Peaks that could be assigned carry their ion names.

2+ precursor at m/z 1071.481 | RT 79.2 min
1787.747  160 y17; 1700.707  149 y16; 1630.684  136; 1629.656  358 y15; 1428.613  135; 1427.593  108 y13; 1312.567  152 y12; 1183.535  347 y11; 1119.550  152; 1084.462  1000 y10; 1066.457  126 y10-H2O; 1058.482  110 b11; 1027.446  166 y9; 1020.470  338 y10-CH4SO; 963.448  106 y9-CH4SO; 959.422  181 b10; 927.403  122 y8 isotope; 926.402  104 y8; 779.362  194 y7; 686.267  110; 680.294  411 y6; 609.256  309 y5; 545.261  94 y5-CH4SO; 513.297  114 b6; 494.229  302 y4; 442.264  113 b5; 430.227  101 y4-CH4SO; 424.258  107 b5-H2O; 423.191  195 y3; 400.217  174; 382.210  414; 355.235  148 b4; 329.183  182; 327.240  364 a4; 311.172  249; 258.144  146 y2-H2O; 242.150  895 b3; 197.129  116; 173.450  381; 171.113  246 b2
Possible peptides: {"VAAISASDDEVGTM[Oxidation]VADAM[Oxidation]EK": "99%"}
Mods: oxidation on M14 and oxidation on M19 | Explained intensity: 78% | Bonds covered: 16 of 20

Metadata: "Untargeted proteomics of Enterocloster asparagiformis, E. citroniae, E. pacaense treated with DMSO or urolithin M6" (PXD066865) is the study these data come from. Sample details: material: cell lysate; treatment: vehicle (DMSO); time: 4 h. Enzymatic digestion was performed using trypsin. Acquired on Orbitrap Fusion.